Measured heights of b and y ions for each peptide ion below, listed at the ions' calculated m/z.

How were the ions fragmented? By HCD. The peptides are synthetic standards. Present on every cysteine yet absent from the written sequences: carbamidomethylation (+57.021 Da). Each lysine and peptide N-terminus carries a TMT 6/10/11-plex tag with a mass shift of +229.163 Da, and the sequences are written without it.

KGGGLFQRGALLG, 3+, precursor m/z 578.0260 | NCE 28
189.123|999 y2+
772.477|916 b11++
436.292|832 b5++
294.218|666 b1++
509.826|583 b6++
573.855|500 b7++
379.750|416 b4++
351.239|333 b3++
715.935|250 b10++
758.492|250 b4+
861.494|250 y8+
322.728|167 b2++
714.426|167 y7+
1031.600|167 y10+
302.207|83 y3+

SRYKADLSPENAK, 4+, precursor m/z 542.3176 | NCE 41
393.901|999 b6+++
376.276|649 y1+
394.229|649 y5++
590.348|559 b6++
561.356|450 y3+
447.313|360 y2+
690.398|340 y4+
535.972|200 b10+++
460.606|170 b8+++
646.890|110 b7++
492.957|100 b9+++
787.451|100 y5+
573.986|70 b11+++
803.454|70 b10++
860.475|40 b11++
431.596|30 b7+++
532.834|20 b5++
987.567|20 y7+

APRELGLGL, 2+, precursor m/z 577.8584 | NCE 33
301.207|999 b1+
189.123|949 y2+
512.311|819 b8++
483.800|719 b7++
342.206|539 b4++
854.509|509 y8+
427.258|280 b6++
132.102|260 y1+
302.207|220 y3+
398.748|180 b5++
427.758|100 y8++
359.229|90 y4+
966.593|80 b7+
472.313|50 y5+
554.361|50 b3+
853.509|50 b6+
398.260|20 b2+
683.404|20 b4+
757.457|10 y7+
796.488|10 b5+

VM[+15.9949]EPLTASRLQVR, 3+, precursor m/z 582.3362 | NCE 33
570.846|999 y10++
175.119|539 y1+
605.317|400 b3+
329.239|150 b1+
785.945|120 b12++
515.330|110 y4+
736.411|90 b11++
415.254|70 y7++
708.885|70 y12++
476.274|50 b2+
615.839|50 b9++
635.367|50 y11++
815.453|50 b5+
274.187|40 y2+
402.246|40 y3+
336.219|30 y5++
465.778|30 y8++
379.735|20 y6++
522.320|10 y9++
672.381|10 b10++

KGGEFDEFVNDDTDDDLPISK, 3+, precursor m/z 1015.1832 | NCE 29
673.445|999 y4+
684.864|450 b8++
611.329|400 b7++
546.808|370 b6++
1129.510|360 b16++
463.308|300 y2+
734.398|250 b9++
906.446|210 b12++
786.529|190 y5+
848.933|190 b11++
791.419|120 b10++
376.276|110 y1+
1092.609|110 b6+
1186.052|110 b17++
901.556|100 y6+
1016.583|90 y7+
1368.720|90 b8+
576.392|80 y3+
1131.609|80 y8+
1221.652|80 b7+
1232.657|80 y9+
1576.754|80 y12+
337.226|70 y4++
1071.997|70 b15++
1467.788|70 b9+
1347.684|60 y10+
587.428|50 b1+
1462.711|50 y11+
415.760|40 b4++
956.970|40 b13++
830.514|30 b4+
489.295|20 b5++
977.582|20 b5+
1581.831|20 b10+
1675.822|20 y13+
1696.858|20 b11+
294.218|10 b1++
644.450|10 b2+
1234.579|10 b18++
1811.885|10 b12+

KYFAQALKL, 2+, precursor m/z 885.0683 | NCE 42
587.428|999 b1+
1096.656|639 b5+
489.360|500 y2+
897.560|380 b3+
750.491|360 b2+
1167.693|360 b6+
968.597|290 b4+
602.444|210 y3+
673.481|210 y4+
584.350|200 b6++
1280.777|200 b7+
801.540|160 y5+
872.577|150 y6+
548.831|140 b5++
819.521|100 b8++
1019.645|100 y7+
1182.708|80 y8+
484.802|60 b4++

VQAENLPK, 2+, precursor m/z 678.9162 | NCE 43
473.328|999 y2+
329.239|490 b1+
457.297|410 b2+
771.420|400 b5+
657.377|270 b4+
376.276|200 y1+
528.334|160 b3+
884.504|80 b6+
586.413|70 y3+
700.456|40 y4+
829.498|20 y5+
900.535|20 y6+
1028.594|20 y7+